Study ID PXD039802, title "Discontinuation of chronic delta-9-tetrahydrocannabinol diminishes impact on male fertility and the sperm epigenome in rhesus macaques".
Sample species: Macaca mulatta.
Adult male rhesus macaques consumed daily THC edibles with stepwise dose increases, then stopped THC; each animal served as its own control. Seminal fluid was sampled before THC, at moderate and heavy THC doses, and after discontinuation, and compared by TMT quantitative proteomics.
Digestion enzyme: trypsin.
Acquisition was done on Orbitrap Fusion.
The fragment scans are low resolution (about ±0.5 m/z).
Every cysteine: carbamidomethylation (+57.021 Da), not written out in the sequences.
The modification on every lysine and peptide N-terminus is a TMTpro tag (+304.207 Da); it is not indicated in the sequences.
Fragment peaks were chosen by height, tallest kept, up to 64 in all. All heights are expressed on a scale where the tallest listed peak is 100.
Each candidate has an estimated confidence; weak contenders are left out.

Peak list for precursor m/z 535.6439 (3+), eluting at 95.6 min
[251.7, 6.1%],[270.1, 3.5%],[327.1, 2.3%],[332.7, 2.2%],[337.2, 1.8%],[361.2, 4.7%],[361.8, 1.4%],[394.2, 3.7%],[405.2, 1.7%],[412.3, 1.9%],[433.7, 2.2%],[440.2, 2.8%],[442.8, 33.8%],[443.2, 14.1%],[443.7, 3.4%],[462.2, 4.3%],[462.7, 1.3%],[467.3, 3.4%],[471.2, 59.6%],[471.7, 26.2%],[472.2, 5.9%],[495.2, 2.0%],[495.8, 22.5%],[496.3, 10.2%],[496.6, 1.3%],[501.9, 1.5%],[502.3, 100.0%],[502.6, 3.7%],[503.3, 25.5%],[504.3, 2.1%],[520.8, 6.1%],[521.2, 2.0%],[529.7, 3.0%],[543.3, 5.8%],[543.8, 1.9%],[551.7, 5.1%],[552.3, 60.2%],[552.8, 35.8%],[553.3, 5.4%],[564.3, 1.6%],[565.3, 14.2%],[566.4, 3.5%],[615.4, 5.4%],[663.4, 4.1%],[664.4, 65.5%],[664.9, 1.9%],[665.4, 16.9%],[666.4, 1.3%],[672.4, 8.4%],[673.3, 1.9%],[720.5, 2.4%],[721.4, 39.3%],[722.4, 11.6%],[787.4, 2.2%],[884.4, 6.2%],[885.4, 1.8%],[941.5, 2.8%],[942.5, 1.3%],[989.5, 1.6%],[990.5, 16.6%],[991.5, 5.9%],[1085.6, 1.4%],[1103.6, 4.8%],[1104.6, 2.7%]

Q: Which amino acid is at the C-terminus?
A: Arginine (R)

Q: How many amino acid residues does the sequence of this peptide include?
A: Its length is 12 residues.

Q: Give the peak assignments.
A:
ion	m/z
y4	502.3
b3	664.4
b8(2+)	552.3
y9(2+)	471.2
b4	721.4
y8(2+)	442.8
b7(2+)	495.8
b7	990.5
b2	565.3
b4+i	722.4
y6	672.4
y8	884.4
y10(2+)	520.8
y4(2+)	251.7
b7+i	991.5
b8-H2O(2+)	543.3
y5	615.4
b8	1103.6
y9-H2O(2+)	462.2
y7(2+)	394.2
b2+i	566.4
b6(2+)	467.3
y9	941.5
b8+i	1104.6
y7	787.4
y8-H2O(2+)	433.7
y6+i	673.3
y8+i	885.4
y9+i	942.5

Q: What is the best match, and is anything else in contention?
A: FLVGPDGIPVMR
Confidence: 99%
Next best: none in contention